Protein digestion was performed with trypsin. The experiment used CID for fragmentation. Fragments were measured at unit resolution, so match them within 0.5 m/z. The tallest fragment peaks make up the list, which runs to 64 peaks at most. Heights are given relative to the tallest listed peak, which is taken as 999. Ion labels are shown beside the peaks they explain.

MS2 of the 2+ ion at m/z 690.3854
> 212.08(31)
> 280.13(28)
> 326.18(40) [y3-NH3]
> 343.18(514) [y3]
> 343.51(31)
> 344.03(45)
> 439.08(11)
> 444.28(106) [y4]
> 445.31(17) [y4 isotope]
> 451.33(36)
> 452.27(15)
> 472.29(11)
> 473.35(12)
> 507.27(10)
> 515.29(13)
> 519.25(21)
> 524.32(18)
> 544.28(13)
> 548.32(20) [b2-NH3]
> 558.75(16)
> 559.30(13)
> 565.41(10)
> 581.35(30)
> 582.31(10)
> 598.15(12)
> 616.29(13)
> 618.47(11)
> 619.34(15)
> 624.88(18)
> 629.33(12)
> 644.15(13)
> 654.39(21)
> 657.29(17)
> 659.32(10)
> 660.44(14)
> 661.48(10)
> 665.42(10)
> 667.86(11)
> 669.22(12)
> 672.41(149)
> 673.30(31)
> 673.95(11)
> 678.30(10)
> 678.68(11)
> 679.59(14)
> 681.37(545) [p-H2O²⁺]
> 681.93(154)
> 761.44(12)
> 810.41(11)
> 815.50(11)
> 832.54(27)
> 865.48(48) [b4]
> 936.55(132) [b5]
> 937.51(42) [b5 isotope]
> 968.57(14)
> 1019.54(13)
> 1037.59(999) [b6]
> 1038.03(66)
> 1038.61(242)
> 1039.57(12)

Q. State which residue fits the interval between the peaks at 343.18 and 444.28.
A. Measured gap 101.10 versus residue mass 101.05: a match to threonine (T).

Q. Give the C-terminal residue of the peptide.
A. The residue is leucine or isoleucine (L/I).

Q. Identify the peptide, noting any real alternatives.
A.
* [TMTpro]-FLNWATPNL, 99%

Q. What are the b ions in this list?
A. b4, b5 and b6.